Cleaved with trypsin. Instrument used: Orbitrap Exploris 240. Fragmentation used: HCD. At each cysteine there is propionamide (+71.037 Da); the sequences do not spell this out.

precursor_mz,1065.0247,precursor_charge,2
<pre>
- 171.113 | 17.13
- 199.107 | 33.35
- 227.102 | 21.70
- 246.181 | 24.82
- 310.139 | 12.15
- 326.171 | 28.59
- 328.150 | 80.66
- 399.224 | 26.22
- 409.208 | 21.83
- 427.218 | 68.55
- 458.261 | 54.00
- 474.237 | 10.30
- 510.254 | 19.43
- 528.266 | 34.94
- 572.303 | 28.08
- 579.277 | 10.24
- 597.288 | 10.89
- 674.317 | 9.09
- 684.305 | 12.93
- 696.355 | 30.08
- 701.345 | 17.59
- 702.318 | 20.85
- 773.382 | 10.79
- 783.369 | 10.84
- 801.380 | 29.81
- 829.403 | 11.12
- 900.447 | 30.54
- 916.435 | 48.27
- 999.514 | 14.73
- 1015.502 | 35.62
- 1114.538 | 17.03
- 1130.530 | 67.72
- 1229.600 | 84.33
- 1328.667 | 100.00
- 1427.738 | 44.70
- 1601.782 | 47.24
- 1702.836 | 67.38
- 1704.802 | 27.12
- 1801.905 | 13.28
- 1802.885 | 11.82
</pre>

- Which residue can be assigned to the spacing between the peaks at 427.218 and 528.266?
  A difference of 101.048 is observed; it matches threonine (T), residue mass 101.048.

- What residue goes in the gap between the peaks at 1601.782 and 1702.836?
  A residue mass of 101.048, that of threonine (T), matches the observed gap of 101.054.

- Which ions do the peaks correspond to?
  246.18 is y2; 458.26 is y4; 572.30 is y5; 701.35 is y6; 829.40 is y7; 916.44 is y8; 1015.50 is y9; 1130.53 is y10; 1229.60 is y11; 1328.67 is y12; 1427.74 is y13; 1601.78 is y14; 1702.84 is y15; 1801.91 is y16; 199.11 is b2; 328.15 is b3; 427.22 is b4; 528.27 is b5; 702.32 is b6; 801.38 is b7; 900.45 is b8; 999.51 is b9; 1114.54 is b10; 310.14 is b3-H2O; 409.21 is b4-H2O; 510.25 is b5-H2O; 684.31 is b6-H2O; 783.37 is b7-H2O; 171.11 is a2; 399.22 is a4; 674.32 is a6; 773.38 is a7; 227.10 is int. PE; 326.17 is int. PEV; 474.24 is int. VTCV

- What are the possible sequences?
  TPEVTCVVVDVSQENPDVK
Confidence: 0.99

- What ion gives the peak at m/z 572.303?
  m/z: 572.303 | Ion: y5 | Description: the last 5 residues (NPDVK), charge 1+

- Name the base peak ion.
  Peak at m/z 1328.667, assigned y12: the last 12 residues (VVDVSQENPDVK), charge 1+.

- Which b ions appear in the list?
  b2, b3, b4, b5, b6, b7, b8, b9 and b10.

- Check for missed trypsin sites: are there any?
  None present.